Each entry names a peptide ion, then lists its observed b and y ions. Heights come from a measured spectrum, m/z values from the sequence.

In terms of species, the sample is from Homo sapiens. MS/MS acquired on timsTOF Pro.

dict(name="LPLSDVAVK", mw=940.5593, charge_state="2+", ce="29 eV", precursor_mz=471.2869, msms=[(211.1441, 0.526, "b2+"), (246.1812, 0.402, "y2+"), (317.2183, 0.414, "y3+"), (416.2867, 0.757, "y4+"), (526.2871, 0.275, "b5+"), (531.3137, 0.259, "y5+"), (618.3457, 0.960, "y6+"), (625.3555, 0.335, "b6+"), (696.3926, 0.223, "b7+"), (731.4298, 1.000, "y7+"), (828.4825, 0.323, "y8+")])

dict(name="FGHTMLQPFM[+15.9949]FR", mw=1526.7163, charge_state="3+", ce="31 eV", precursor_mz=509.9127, msms=[(322.1874, 0.379, "y2+"), (342.1561, 0.448, "b3+"), (443.2037, 0.399, "b4+"), (469.2228, 0.292, "y3+"), (543.2672, 0.169, "y8++"), (574.2442, 0.345, "b5+"), (616.2912, 0.472, "y4+"), (687.3283, 0.289, "b6+"), (713.3439, 1.000, "y5+"), (841.4025, 0.236, "y6+")])

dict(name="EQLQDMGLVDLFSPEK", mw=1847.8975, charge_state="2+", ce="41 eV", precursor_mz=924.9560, msms=[(258.1085, 0.162, "b2+"), (276.1554, 0.768, "y2+"), (371.1925, 0.697, "b3+"), (373.2082, 0.493, "y3+"), (460.2402, 0.528, "y4+"), (607.3086, 0.613, "y5+"), (614.2780, 0.669, "b5+"), (720.3926, 1.000, "y6+"), (745.3185, 0.655, "b6+"), (835.4196, 0.726, "y7+"), (915.4241, 0.507, "b8+"), (934.4880, 0.451, "y8+"), (1047.5721, 0.063, "y9+"), (1104.5935, 0.507, "y10+"), (1129.5194, 0.648, "b10+"), (1235.6340, 0.324, "y11+"), (1350.6610, 0.458, "y12+"), (1478.7196, 0.359, "y13+")])

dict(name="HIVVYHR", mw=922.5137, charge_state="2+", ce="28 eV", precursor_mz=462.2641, msms=[(251.1503, 0.498, "b2+"), (312.1779, 0.454, "y2+"), (449.2871, 0.517, "b4+"), (475.2412, 0.244, "y3+"), (574.3096, 0.458, "y4+"), (673.3780, 1.000, "y5+"), (786.4621, 0.708, "y6+")])

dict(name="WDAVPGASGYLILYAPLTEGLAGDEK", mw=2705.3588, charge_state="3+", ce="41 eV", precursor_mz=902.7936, msms=[(276.1554, 0.356, "y2+"), (302.1135, 0.380, "b2+"), (373.1506, 0.888, "b3+"), (472.2191, 0.863, "b4+"), (519.2409, 0.366, "y5+"), (565.2904, 1.000, "y11++"), (569.2719, 0.463, "b5+"), (600.8090, 0.615, "y12++"), (682.3406, 0.434, "y13++"), (689.3464, 0.708, "y7+"), (697.3304, 0.351, "b7+"), (738.8827, 0.044, "y14++"), (818.3890, 0.458, "y8+"), (841.3839, 0.722, "b9+"), (919.4367, 0.342, "y9+"), (933.4984, 0.298, "y17++"), (1004.4472, 0.224, "b10+"), (1005.5251, 0.342, "y19++"), (1032.5208, 0.356, "y10+"), (1117.5312, 0.493, "b11+"), (1118.0808, 0.507, "y22++"), (1129.5735, 0.566, "y11+"), (1200.6107, 0.561, "y12+"), (1230.6154, 0.410, "b12+"), (1343.6995, 0.229, "b13+"), (1363.6740, 0.317, "y13+"), (1476.7581, 0.254, "y14+"), (1577.7998, 0.259, "b15+")])

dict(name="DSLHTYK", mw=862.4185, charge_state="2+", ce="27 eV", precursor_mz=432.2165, msms=[(411.2238, 0.888, "y3+"), (453.2092, 1.000, "b4+"), (548.2827, 0.719, "y4+"), (554.2569, 0.101, "b5+"), (661.3668, 0.921, "y5+"), (748.3988, 0.686, "y6+")])

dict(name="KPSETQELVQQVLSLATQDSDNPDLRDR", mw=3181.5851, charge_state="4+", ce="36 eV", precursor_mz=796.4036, msms=[(226.1550, 0.583, "b2+"), (443.2305, 0.694, "y7++"), (446.2470, 0.257, "y3+"), (457.2349, 0.539, "b8++"), (506.7691, 0.476, "b9++"), (543.2773, 0.379, "b5+"), (544.2599, 0.466, "y9++"), (559.3311, 0.524, "y4+"), (570.7984, 0.641, "b10++"), (634.8277, 0.451, "b11++"), (665.8027, 0.675, "y11++"), (671.3359, 0.238, "b6+"), (716.3266, 0.490, "y12++"), (740.9039, 0.505, "b13++"), (751.8452, 0.447, "y13++"), (771.4108, 0.296, "y6+"), (800.3785, 0.898, "b7+"), (808.3871, 0.364, "y14++"), (851.9032, 0.631, "y15++"), (885.4537, 0.840, "y7+"), (908.4452, 1.000, "y16++"), (913.4625, 0.238, "b8+"), (927.0044, 0.267, "b17++"), (957.9794, 0.408, "y17++"), (1012.5309, 0.713, "b9+"), (1022.0087, 0.369, "y18++"), (1086.0380, 0.408, "y19++"), (1087.5127, 0.568, "y9+"), (1140.5895, 0.466, "b10+"), (1149.5767, 0.345, "b21++"), (1312.6379, 0.189, "b24++"), (1367.7166, 0.272, "b12+")])

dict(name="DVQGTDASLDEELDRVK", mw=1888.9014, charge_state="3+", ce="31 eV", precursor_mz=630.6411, msms=[(402.2823, 0.260, "y3+"), (517.3093, 0.506, "y4+"), (602.3144, 0.630, "y10++"), (630.3933, 0.773, "y5+"), (637.8329, 0.428, "y11++"), (695.3464, 0.773, "y12++"), (745.8703, 0.630, "y13++"), (759.4359, 0.500, "y6+"), (774.3810, 1.000, "y14++"), (838.4103, 0.617, "y15++"), (887.9445, 0.370, "y16++"), (888.4785, 0.799, "y7+"), (1003.5055, 0.779, "y8+"), (1116.5895, 0.559, "y9+"), (1203.6216, 0.422, "y10+"), (1274.6587, 0.377, "y11+")])